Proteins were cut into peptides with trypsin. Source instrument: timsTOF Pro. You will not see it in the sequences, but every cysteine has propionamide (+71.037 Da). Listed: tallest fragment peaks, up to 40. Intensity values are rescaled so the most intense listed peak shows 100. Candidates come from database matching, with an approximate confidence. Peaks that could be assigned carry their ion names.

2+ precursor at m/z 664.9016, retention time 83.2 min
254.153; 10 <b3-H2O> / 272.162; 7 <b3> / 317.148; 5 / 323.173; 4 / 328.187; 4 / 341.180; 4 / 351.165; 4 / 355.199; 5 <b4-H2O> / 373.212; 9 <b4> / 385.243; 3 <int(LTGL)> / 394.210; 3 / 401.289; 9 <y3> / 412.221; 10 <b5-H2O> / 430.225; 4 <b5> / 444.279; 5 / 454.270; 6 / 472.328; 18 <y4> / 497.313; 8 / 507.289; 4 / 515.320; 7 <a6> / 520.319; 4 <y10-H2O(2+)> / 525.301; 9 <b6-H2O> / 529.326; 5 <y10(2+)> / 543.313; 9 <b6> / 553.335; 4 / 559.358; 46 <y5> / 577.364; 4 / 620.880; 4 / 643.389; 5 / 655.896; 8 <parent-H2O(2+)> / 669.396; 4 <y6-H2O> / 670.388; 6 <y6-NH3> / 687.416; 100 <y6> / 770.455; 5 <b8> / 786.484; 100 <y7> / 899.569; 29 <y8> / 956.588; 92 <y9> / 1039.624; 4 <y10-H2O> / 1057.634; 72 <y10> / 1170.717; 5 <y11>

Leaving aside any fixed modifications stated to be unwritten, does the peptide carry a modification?
The answer is no.

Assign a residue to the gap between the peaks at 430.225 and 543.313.
Taking the difference yields 113.088, in agreement with leucine or isoleucine (L/I), residue mass 113.084.

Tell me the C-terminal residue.
R, that is, arginine.

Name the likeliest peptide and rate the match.
ASLTGLVQSALLR
Probability correct: 99%

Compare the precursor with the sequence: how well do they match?
We calculate m/z 664.8985, so the error is +4.7 ppm.

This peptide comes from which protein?
SRC kinase signaling inhibitor 1 (SRCIN1, Q9C0H9), residues 578 to 590.

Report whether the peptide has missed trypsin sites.
No missed cleavages.

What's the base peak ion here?
m/z 687.416 is assigned as y6, that is, the last 6 residues (QSALLR), charge 1+.